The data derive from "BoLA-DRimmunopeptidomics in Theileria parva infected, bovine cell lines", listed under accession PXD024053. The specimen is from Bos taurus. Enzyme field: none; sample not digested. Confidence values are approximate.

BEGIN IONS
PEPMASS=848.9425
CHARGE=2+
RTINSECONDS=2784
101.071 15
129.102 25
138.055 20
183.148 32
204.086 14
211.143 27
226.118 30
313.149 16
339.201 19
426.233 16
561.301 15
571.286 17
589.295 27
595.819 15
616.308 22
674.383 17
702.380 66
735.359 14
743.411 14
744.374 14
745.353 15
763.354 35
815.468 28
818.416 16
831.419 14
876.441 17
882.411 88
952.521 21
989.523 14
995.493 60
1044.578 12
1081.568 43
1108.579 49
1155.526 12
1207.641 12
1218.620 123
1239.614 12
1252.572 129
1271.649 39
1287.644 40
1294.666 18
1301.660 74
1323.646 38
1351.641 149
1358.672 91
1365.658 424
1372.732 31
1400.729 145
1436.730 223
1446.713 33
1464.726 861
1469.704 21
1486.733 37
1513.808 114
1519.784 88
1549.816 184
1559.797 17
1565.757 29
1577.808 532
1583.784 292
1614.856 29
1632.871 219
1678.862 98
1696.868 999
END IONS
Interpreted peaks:
101.071: Imm-Q
183.148: a2
211.143: b2
226.118: internal-PQ
313.149: internal-PQS
339.201: b3
426.233: b4
561.301: a5
571.286: b5-18
589.295: b5
616.308: y5
674.383: a6
702.380: b6
735.359: y12-17(2+)
745.353: y6
815.468: b7
818.416: y7-64
882.411: y7
952.521: b8
995.493: y8
1044.578: y9-64
1081.568: b9
1108.579: y9
1207.641: y10-64
1218.620: b10
1271.649: y10
1294.666: y11-64
1301.660: b11-64
1358.672: y11
1365.658: b11
1400.729: b12-64
1436.730: a12
1446.713: b12-18
1464.726: b12
1469.704: y12-17
1486.733: y12
1513.808: b13-64
1519.784: y13-64
1549.816: a13
1559.797: b13-18
1577.808: b13
1583.784: y13
1696.868: p
ID: LPQSYLIHEHM[+15.9949]VIT
Chance of being right: 0.99
Modifications: oxidation on M11
Chemical formula: C77H121N19O22S
Calculated monoisotopic mass: 1695.8654 Da
Precursor error: +3.0 ppm
Matched intensity: 84%
Cleavages seen: 13 of 13
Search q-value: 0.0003
Organism: Bos taurus
Observed mass: 1695.870 Da